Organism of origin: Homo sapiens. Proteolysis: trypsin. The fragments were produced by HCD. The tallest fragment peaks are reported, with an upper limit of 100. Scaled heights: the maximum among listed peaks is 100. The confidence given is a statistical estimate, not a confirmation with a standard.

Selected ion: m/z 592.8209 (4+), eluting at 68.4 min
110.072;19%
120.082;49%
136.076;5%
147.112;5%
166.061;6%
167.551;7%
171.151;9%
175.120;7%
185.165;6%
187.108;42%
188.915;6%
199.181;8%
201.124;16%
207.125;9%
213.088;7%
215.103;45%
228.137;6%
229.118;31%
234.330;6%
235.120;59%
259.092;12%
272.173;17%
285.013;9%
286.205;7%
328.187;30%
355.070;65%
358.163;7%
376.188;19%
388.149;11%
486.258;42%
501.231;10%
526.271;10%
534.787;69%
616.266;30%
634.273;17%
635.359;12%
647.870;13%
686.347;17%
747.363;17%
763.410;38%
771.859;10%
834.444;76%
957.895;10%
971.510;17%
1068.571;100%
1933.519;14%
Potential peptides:
  EEFLDLLDVLLPHAQTYVPR (prob. 99%)
PTMs: none
Chemical formula: C110H170N26O32
Monoisotopic mass: 2367.2474 Da
Precursor mass error: +3.0 ppm
Share of listed intensity explained: 80%
Protein's organism: Homo sapiens
Order not fixed by the main ion series: F3-D5, L7-V9, T16-V18
Fragment ions: 1068.571 [y9], 834.444 [y7], 534.787 [y9 2+], 235.120 [internal PH], 120.082 [immonium F], 215.103 [internal DV], 486.258 [y8 2+], 187.108 [internal DV-CO], 763.410 [y6], 229.118 [internal LD], 616.266 [b5-H2O], 328.187 [internal LDV], 110.072 [immonium H], 376.188 [internal FLD], 272.173 [y2], 634.273 [b5], 747.363 [b6], 971.510 [y8], 201.124 [internal LD-CO], 647.870 [y11 2+], 635.359 [y5], 259.092 [b2], 388.149 [b3-H2O], 526.271 [y9-NH3 2+], 501.231 [b4-H2O], 207.125 [internal PH-CO], 175.120 [y1], 136.076 [immonium Y]